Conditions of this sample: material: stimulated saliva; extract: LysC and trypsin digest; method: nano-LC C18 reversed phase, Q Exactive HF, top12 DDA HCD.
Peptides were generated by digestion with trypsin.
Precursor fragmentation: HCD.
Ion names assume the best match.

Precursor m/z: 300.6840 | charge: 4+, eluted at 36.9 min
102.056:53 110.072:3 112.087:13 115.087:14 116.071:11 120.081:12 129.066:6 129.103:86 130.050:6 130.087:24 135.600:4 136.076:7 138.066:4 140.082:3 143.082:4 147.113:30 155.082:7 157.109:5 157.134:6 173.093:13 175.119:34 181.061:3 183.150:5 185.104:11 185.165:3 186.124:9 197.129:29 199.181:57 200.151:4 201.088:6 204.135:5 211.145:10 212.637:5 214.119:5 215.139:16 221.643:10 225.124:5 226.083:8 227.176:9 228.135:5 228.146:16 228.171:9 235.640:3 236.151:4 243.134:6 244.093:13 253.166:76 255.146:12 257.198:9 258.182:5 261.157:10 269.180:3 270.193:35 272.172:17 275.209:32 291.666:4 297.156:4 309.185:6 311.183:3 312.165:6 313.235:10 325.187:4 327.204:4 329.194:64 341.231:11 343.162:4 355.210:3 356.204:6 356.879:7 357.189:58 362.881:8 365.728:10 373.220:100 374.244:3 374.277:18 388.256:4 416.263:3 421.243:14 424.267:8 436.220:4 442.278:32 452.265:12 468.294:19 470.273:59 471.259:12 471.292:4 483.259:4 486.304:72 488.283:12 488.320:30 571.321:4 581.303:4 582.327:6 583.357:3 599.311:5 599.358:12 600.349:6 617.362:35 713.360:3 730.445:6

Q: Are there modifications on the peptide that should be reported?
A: None.

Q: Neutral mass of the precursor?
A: 1198.707 Da, where the mass equals 4 times (m/z − 1.00728).

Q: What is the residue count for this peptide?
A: Residue count: 10.

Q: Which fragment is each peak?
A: 147.113 (y1 +K); 275.209 (y2 +K); 374.277 (y3 +V); 488.320 (y4 +N); 617.362 (y5 +E); 309.185 (y5^2); 730.445 (y6 +I); 365.728 (y6^2); 362.881 (y9^3 +RAE); 270.193 (b2 +LR); 135.600 (b2^2); 341.231 (b3 +A); 470.273 (b4 +E); 235.640 (b4^2); 583.357 (b5 +I); 129.103 (y1-H2O); 130.087 (y1-NH3); 257.198 (y2-H2O); 258.182 (y2-NH3); 471.292 (y4-NH3); 236.151 (y4-NH3^2); 599.358 (y5-H2O); 421.243 (y7-H2O^2); 253.166 (b2-NH3); 452.265 (b4-H2O); 313.235 (a3); 442.278 (a4); 343.162 (int(ENV)); 357.189 (int(RAE)); 471.259 (int(ENVK)); 102.056 (Imm-E); 112.087 (Imm-R-NH3)

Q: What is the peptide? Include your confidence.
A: LRAEIENVKK
Chance of being right: 99%

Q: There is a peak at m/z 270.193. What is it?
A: m/z 270.193 represents b2, namely the first 2 residues (LR), charge 1+.

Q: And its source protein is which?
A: Keratin, type II cytoskeletal 2 oral (KRT76, Q01546), residues 411 to 420.

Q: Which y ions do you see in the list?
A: y1, y2, y3, y4, y5, y6 and y9.